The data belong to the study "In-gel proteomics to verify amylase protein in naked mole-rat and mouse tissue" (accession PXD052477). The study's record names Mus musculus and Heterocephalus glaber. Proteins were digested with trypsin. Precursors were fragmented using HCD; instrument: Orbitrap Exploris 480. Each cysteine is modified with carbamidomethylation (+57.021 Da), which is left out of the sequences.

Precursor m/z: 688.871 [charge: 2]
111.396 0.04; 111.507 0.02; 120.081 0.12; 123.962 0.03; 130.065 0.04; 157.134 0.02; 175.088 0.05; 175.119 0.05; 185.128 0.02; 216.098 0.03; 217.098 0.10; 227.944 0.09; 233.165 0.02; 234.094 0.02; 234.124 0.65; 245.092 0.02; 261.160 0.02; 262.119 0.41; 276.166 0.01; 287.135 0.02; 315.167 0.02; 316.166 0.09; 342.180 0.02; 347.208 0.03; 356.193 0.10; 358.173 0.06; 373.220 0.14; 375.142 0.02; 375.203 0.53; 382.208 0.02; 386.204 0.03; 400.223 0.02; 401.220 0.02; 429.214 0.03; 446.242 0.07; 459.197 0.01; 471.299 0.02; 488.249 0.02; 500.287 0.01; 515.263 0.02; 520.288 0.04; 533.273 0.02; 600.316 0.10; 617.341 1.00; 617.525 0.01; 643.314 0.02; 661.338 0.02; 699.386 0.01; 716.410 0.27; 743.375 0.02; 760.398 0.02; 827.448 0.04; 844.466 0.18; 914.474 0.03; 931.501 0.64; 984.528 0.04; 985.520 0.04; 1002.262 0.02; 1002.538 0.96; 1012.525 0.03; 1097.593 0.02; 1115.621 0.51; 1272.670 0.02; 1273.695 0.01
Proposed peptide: NFLASQVPFPTR, 0.99
Formula: C64H97N17O17; Cleavages seen: 10 of 11; Order not fixed by the main ion series: N1-F2
Interpreted peaks:
111.396 0.04 ?; 111.507 0.02 ?; 120.081 0.12 Imm-F; 123.962 0.03 ?; 130.065 0.04 ?; 157.134 0.02 internal LA-CO; 175.088 0.05 ?; 175.119 0.05 y1; 185.128 0.02 internal LA; 216.098 0.03 internal SQ; 217.098 0.10 ?; 227.944 0.09 ?; 233.165 0.02 internal FL-CO; 234.094 0.02 ?; 234.124 0.65 a2; 245.092 0.02 b2-NH3; 261.160 0.02 internal FL; 262.119 0.41 b2; 276.166 0.01 y2; 287.135 0.02 internal ASQ; 315.167 0.02 internal SQV; 316.166 0.09 ?; 342.180 0.02 internal PFP; 347.208 0.03 a3; 356.193 0.10 y3-NH3; 358.173 0.06 b3-NH3; 373.220 0.14 y3; 375.142 0.02 ?; 375.203 0.53 b3; 382.208 0.02 ?; 386.204 0.03 internal ASQV; 400.223 0.02 internal LASQ; 401.220 0.02 ?; 429.214 0.03 b4-NH3; 446.242 0.07 b4; 459.197 0.01 ?; 471.299 0.02 ?; 488.249 0.02 ?; 500.287 0.01 ?; 515.263 0.02 b5-H2O; 520.288 0.04 y4; 533.273 0.02 b5; 600.316 0.10 y5-NH3; 617.341 1.00 y5; 617.525 0.01 ?; 643.314 0.02 b6-H2O; 661.338 0.02 ?; 699.386 0.01 y6-NH3; 716.410 0.27 y6; 743.375 0.02 b7-NH3; 760.398 0.02 b7; 827.448 0.04 y7-NH3; 844.466 0.18 y7; 914.474 0.03 y8-NH3; 931.501 0.64 y8; 984.528 0.04 y9-H2O; 985.520 0.04 y9-NH3; 1002.262 0.02 ?; 1002.538 0.96 y9; 1012.525 0.03 ?; 1097.593 0.02 ?; 1115.621 0.51 y10; 1272.670 0.02 ?; 1273.695 0.01 ?